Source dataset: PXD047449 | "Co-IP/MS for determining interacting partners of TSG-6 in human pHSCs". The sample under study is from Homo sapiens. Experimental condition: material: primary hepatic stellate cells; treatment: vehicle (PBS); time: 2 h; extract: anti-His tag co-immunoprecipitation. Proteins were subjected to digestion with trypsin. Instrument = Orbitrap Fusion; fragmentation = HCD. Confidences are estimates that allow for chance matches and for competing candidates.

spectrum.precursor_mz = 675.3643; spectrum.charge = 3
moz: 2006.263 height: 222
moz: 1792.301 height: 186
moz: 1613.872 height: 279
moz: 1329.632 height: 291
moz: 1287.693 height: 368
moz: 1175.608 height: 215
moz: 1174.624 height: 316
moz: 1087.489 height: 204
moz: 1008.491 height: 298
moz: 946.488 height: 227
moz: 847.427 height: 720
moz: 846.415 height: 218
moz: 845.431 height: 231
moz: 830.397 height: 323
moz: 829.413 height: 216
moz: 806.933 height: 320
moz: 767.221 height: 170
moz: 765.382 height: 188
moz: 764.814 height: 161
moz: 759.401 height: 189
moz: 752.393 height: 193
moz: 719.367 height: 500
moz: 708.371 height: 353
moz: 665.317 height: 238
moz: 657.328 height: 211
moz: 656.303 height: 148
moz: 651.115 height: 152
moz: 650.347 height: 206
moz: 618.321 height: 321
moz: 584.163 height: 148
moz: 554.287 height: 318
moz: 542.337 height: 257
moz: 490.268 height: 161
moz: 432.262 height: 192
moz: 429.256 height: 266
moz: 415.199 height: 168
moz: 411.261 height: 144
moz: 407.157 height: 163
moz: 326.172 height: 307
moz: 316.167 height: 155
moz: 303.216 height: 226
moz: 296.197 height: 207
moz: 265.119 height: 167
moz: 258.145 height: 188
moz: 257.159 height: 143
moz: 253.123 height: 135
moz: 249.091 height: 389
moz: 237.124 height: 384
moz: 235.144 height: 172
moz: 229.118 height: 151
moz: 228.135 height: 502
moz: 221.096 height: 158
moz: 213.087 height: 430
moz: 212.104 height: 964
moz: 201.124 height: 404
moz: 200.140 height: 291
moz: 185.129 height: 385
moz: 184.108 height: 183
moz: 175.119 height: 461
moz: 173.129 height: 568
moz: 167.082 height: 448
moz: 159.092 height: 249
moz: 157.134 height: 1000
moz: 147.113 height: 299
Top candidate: VTPNPDLLDLVQTADEKR
Reliability: 99%
Other possibilities: none
Elemental formula: C87H146N24O31
Theoretical neutral mass: 2023.0586 Da
Error: +6.2 ppm
Matched intensity: 31%
Bonds covered: 11 of 17
Organism: Homo sapiens
Neutral mass: 2023.071 Da
Peak annotations:
- a2+, 173.129
- y1+, 175.119
- b2+, 201.124
- y2+, 303.216
- internal-PDL, 326.172
- y3+, 432.262
- internal-PDLLD, 554.287
- y5+, 618.321
- y6+, 719.367
- y14++, 806.933
- y7-H2O+, 829.413
- y7-NH3+, 830.397
- y7+, 847.427
- y8+, 946.488
- y10+, 1174.624
- y11+, 1287.693